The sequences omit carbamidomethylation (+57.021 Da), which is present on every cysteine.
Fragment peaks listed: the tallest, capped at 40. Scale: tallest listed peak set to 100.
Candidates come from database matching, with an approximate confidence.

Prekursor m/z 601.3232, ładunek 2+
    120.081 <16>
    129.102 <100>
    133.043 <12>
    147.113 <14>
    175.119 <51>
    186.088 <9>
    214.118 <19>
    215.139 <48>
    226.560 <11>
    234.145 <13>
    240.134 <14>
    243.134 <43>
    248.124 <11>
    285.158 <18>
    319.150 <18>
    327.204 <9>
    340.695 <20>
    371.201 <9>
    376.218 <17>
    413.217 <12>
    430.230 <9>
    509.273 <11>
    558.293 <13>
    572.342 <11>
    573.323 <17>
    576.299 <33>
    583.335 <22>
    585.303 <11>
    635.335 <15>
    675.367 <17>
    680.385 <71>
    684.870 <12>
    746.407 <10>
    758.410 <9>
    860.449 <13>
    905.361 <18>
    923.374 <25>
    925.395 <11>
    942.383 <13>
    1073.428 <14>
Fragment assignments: 248.124 y2 +TQ, 376.218 y3 +K, 576.299 y5 +AE, 675.367 y6 +V, 746.407 y7 +A, 860.449 y8 +N, 243.134 b2 +EL, 558.293 y5-H2O, 509.273 b5-H2O, 215.139 a2, 285.158 VNA internal, 327.204 LVN internal, 430.230 AEKT internal
Likeliest peptide: ELVNAVAEKTQ
ID confidence: 0.99
Mods: none
Formula: C51H88N14O19
Intensity explained: 31%
Protein: Bacterial nucleoid DNA-binding protein (Ferpe_0009, H9U9H9)
Position in protein: 5-15
Organism: Fervidobacterium pennivorans
Observed mass: 1200.632 Da
Specificity: one end was not made by the enzyme

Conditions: Material from Fervidobacterium pennivorans DSM 9078 was analysed. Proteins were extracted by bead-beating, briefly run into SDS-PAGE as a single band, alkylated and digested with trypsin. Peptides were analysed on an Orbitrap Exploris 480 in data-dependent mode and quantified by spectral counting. Sample conditions: strain: DSM 9078; genome: CP003260. Enzyme used for proteolysis: trypsin. The instrument in this experiment was Orbitrap Exploris 480.